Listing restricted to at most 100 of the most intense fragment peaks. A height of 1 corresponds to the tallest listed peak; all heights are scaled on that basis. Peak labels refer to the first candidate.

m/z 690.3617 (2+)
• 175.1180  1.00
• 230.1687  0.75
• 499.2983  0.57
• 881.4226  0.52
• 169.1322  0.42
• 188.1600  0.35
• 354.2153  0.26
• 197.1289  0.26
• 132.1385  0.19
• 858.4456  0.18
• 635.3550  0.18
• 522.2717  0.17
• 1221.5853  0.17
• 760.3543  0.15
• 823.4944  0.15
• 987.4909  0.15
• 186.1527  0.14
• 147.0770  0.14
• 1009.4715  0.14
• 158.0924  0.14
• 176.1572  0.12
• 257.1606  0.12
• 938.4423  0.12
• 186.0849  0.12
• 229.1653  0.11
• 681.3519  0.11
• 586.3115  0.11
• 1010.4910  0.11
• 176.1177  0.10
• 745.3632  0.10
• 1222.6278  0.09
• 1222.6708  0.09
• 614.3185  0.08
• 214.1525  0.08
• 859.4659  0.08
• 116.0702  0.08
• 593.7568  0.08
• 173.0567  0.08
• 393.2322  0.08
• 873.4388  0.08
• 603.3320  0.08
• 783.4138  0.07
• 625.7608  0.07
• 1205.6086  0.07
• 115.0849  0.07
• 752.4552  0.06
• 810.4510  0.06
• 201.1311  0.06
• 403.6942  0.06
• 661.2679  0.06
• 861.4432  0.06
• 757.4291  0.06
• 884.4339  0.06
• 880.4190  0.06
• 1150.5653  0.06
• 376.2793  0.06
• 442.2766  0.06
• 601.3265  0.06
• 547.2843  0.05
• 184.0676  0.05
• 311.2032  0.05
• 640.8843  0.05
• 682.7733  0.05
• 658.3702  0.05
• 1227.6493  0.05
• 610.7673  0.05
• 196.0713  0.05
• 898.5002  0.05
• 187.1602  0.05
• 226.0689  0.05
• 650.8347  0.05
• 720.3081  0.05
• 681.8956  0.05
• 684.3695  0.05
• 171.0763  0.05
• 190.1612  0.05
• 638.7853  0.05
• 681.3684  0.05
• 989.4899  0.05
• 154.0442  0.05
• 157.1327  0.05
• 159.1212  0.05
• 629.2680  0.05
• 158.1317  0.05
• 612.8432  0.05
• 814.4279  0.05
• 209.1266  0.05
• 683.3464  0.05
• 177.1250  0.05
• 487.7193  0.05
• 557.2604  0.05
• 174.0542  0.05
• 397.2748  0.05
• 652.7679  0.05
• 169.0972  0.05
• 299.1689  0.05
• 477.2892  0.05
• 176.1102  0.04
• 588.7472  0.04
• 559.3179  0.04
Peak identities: y1-17 (158.09); y1 (175.12); intact tag (230.17); y2-17 (257.16); y3-17 (354.22); b1 (393.23); y4 (442.28); y5 (499.30); b2 (522.27); y6 (614.32); b3 (635.36); precursor-18(2+) (681.35); y7 (745.36); y8 (858.45); b5 (881.42); b6 (938.44); y9 (987.49); b7 (1009.47); b9 (1205.61)
Peptide: (tmt)-YEIMDGAPVR (99%)
Mods: a TMT 6/10/11-plex tag on the N-terminus; Formula: C58[13C]4H99N14[15N]O18S; Monoisotopic mass: 1378.7118 Da; Mass error: -2.1 ppm; Matched intensity: 43%; Bonds covered: 8 of 9; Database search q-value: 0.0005; Measured neutral mass: 1378.709 Da

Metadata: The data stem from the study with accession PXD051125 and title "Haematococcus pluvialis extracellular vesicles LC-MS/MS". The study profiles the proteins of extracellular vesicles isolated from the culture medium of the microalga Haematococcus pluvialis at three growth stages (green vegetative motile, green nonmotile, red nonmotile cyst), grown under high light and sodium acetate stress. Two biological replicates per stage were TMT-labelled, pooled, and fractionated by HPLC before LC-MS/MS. Conditions of this sample: organism: Haematococcus pluvialis; material: extracellular vesicles from culture medium; treatment: high light (350 µmol/m2/s) and sodium acetate (45 mM) stress; extract: exosome protein extraction kit, tryptic peptides; method: TMT labelling, HPLC fractionation, LC-MS/MS. The protein sample was treated with trypsin for digestion.